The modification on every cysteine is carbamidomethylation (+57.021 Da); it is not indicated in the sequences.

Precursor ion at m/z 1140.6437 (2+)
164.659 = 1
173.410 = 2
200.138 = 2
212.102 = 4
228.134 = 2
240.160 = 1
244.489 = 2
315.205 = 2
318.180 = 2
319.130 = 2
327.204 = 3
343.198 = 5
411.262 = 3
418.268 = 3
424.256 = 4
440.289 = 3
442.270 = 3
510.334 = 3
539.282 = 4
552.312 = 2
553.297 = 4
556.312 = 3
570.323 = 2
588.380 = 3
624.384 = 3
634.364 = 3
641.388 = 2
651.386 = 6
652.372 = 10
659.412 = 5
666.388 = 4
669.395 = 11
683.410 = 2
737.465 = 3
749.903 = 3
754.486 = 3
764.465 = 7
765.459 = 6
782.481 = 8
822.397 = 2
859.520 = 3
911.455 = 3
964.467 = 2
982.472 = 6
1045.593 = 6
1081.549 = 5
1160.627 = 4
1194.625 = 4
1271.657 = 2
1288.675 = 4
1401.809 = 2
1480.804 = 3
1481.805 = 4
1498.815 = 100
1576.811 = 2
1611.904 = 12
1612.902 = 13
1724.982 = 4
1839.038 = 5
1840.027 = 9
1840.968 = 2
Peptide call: GTALVNLIPLQDGESIAAVLGTK
Certainty: 0.99
Runners-up: none found
PTMs: none | Theoretical neutral mass: 2279.2737 Da | Mass error: -0.4 ppm | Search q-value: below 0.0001 | Protein: DNA topoisomerase (ATP-hydrolyzing) (gyrA, A0A0D8FTI6) | Organism: Ferrimicrobium acidiphilum | Residues whose order the peaks leave open: G1-L4, P9-L10, G13-E14, S15-I16, A18-V19, L20-K23
Peak annotations:
mz,ion
200.138,int NL-CO
212.102,b3-H2O
228.134,int NL
315.205,a4
327.204,int LVN
343.198,b4
418.268,y4
424.256,b5-H2O
440.289,int LVNL
442.270,b5
539.282,b6-NH3
556.312,b6
588.380,y6
651.386,b7-H2O
652.372,b7-NH3
659.412,y7
669.395,b7
749.903,y15^2
754.486,y8-H2O
764.465,b8-H2O
765.459,b8-NH3
782.481,b8
859.520,y9
1045.593,y11
1160.627,y12
1271.657,y13-NH3
1288.675,y13
1480.804,y15-H2O
1481.805,y15-NH3
1498.815,y15
1611.904,y16
1612.902,y16 isotope
1724.982,y17
1839.038,y18
1840.027,y18 isotope

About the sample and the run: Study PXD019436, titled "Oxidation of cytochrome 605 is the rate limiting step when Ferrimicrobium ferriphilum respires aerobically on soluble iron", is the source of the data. The sample originates from Ferrimicrobium acidiphilum DSM 19497. The sample: strain: DSM 19497; material: cells. Protease: trypsin. Mass spectrometer Orbitrap Fusion, fragmentation HCD.